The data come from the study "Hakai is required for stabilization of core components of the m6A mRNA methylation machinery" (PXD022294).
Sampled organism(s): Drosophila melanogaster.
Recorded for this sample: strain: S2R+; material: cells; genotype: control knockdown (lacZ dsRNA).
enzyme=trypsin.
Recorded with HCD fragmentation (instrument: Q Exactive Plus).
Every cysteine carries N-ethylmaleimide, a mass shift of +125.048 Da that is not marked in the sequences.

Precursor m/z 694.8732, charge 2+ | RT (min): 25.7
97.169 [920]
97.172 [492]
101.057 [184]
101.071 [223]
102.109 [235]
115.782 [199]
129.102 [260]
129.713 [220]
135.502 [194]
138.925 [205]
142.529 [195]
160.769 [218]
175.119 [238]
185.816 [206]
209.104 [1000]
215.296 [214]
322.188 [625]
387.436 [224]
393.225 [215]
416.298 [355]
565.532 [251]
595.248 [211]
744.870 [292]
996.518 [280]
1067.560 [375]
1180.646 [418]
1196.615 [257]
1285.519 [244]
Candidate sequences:
* AHIAEQAHDKLR | 90%
Modified residues: none | Chemical formula: C59H97N21O18 | Precursor error: -0.1 ppm | Explained intensity: 45% | Backbone bonds with an ion: 5 of 11 | Protein match: EG:BACR25B3.9 protein (Klp3A, Q9XZ29) | Organism: Drosophila melanogaster
Assigned peaks: 101.071 = immonium Q; 175.119 = y1; 209.104 = b2; 322.188 = b3; 393.225 = b4; 416.298 = y3; 996.518 = y8; 1067.560 = y9; 1180.646 = y10; 1196.615 = b11-H2O